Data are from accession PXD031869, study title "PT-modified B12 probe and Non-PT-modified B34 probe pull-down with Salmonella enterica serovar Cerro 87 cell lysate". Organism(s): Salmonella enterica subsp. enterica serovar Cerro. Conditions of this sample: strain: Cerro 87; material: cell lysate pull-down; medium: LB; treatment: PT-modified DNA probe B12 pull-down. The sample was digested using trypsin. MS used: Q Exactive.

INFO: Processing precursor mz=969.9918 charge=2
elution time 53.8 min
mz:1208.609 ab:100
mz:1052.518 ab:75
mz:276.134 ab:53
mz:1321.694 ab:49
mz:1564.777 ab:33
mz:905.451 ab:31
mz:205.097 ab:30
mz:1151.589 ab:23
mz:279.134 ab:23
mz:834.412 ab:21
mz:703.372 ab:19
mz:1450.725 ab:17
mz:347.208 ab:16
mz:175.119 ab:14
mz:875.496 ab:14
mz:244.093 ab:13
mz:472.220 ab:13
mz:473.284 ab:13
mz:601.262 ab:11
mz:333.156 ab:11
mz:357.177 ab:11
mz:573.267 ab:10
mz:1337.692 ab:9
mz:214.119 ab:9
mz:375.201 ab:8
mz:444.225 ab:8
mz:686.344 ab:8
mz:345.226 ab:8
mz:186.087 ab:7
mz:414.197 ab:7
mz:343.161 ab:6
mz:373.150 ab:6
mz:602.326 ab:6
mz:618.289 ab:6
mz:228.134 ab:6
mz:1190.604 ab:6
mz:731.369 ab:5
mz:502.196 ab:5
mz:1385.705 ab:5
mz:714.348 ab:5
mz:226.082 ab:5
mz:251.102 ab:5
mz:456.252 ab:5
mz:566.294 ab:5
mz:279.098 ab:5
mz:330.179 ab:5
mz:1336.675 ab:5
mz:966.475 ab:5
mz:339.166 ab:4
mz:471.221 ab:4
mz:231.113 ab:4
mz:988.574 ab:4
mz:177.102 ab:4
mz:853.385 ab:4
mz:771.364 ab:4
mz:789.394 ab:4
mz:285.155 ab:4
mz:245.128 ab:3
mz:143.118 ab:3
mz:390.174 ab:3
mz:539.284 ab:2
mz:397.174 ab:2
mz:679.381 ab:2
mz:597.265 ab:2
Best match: FGAVNELGVFAMTEQGLR
Certainty: 0.99
Other contenders: none close
Formula: C86H135N23O26S | Precursor error: +1.1 ppm | Intensity explained: 80% | Bond coverage: 15 of 17 | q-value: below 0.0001 | Measured neutral mass: 1937.969 Da | Order not fixed by the main ion series: F1-G2, G16-L17
Assignments:
y1	175.119
a2	177.102
QG internal	186.087
b2	205.097
VN internal	214.119
NE-H2O internal	226.082
GAV internal	228.134
NE internal	244.093
b3	276.134
AVN internal	285.155
NEL-H2O internal	339.166
VNE internal	343.161
y3	345.226
a4	347.208
NEL internal	357.177
b4	375.201
AVNE internal	414.197
y4-NH3	456.252
b5-NH3	472.220
y4	473.284
b6-NH3	601.262
y5	602.326
b6	618.289
y6-NH3	686.344
y6	703.372
b7-NH3	714.348
b7	731.369
b8-NH3	771.364
y7	834.412
y8	905.451
y9	1052.518
y10	1151.589
y11-H2O	1190.604
y11	1208.609
y12	1321.694
y13	1450.725
y14	1564.777